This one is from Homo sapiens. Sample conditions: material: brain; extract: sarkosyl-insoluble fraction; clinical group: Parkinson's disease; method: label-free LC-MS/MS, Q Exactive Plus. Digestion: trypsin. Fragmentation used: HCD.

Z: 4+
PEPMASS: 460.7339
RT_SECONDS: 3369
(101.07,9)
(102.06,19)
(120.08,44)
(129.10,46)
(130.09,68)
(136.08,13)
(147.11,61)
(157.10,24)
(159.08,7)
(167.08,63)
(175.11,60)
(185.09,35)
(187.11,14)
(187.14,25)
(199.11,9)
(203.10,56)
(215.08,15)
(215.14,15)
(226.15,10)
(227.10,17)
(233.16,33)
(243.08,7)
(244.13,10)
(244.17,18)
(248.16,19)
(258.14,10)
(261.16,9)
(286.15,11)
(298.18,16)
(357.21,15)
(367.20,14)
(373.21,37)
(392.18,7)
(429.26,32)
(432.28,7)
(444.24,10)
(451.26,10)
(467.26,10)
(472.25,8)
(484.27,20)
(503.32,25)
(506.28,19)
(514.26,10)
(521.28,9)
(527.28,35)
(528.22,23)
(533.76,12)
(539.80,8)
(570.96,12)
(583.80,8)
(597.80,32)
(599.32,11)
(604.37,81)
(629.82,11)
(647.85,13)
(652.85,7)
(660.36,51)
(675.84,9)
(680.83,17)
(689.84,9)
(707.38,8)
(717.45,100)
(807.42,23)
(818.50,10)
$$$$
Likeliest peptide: EMERPWVRQPSAPEK (0.99)
Modified residues: none; Monoisotopic mass: 1838.9098 Da; Explained intensity: 31%; Cleavages seen: 8 of 14; Species: Homo sapiens
Peak labels: 101.07 = imm Q, 102.06 = a1, 129.10 = y1-H2O, 130.09 = y1-NH3, 147.11 = y1, 187.11 = y3 2+, 243.08 = b2-H2O, 258.14 = y2-H2O, 373.21 = y3, 484.27 = y12 3+, 506.28 = y9 2+, 527.28 = y13 3+, 528.22 = b4-H2O, 533.76 = b8-H2O 2+, 570.96 = y14 3+, 597.80 = b9-H2O 2+, 599.32 = y10 2+, 647.85 = y11 2+, 689.84 = b11-H2O 2+